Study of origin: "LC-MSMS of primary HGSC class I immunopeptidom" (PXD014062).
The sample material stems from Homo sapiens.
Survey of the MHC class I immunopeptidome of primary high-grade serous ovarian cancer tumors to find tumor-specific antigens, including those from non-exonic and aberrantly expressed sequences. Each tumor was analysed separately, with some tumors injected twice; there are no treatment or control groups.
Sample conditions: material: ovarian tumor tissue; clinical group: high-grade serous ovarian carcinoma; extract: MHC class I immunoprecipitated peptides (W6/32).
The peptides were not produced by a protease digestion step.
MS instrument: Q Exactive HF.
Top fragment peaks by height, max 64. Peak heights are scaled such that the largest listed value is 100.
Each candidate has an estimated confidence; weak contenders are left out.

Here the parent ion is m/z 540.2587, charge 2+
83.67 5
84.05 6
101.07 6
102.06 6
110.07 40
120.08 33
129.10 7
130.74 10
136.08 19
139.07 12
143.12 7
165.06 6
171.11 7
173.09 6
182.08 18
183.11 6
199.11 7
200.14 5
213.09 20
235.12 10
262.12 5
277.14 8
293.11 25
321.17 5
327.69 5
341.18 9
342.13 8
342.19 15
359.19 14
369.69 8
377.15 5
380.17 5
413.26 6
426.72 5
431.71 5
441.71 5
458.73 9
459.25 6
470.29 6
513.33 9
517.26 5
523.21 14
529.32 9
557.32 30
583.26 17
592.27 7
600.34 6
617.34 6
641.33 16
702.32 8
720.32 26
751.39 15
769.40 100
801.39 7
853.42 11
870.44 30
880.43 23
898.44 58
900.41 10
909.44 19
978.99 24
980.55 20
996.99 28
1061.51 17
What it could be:
1) RQKGSPDEY | very strong
Mods: none
Molecular formula: C45H70N14O17
Calculated mass: 1078.5043 Da
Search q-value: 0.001
Explained peaks: E-18 immonium at 84.05, Q immonium at 101.07, E immonium at 102.06, Y immonium at 136.08, y1 at 182.08, y2-18 at 293.11, b6^2 at 327.69, internal PDE at 342.13, b3 at 413.26, b4 at 470.29, y4 at 523.21, a5 at 529.32, b5 at 557.32, b7-18 at 751.39, b7 at 769.40, a8 at 870.44, b8-18 at 880.43, b8 at 898.44